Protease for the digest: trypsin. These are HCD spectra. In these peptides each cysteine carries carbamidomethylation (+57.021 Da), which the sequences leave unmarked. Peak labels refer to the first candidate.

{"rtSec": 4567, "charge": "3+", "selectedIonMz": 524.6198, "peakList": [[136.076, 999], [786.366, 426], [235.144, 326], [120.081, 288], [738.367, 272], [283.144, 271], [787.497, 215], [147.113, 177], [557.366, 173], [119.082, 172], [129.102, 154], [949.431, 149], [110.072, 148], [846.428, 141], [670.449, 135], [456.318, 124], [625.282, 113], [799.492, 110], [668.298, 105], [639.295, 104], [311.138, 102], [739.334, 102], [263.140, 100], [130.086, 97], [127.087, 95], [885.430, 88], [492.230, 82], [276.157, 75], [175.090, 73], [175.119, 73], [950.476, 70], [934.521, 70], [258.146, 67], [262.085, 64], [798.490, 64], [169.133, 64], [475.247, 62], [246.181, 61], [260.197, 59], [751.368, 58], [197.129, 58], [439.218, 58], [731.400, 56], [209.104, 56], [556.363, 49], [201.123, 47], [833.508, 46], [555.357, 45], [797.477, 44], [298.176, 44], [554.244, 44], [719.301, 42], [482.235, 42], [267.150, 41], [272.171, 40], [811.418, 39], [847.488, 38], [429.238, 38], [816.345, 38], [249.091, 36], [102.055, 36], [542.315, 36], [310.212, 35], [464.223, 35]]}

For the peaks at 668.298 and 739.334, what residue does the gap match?
The gap comes to 71.036. The residue that fits is alanine (A), residue mass 71.037.

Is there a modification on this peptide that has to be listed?
No modification to report.

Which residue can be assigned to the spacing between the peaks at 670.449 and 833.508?
A gap of 163.059 fits tyrosine (Y), residue mass 163.063.

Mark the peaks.
110.072 [imm H], 129.102 [y1-H2O], 130.086 [y1-NH3], 136.076 [imm Y], 147.113 [y1], 209.104 [b2], 258.146 [internal-SVA], 260.197 [y2], 298.176 [internal-TPV], 310.212 [internal-PVI], 456.318 [y4], 464.223 [b5-H2O], 482.235 [b5], 557.366 [y5], 668.298 [b7], 670.449 [y6], 739.334 [b8], 833.508 [y7]

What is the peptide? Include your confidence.
AHSSVADAYLTPVIK (99%)
Looks chimeric with: VYFFSEEK (2+, m/z 524.75): 263.140 [b2], 276.157 [y2], 492.230 [y4], 639.295 [y5], 786.366 [y6], 949.431 [y7]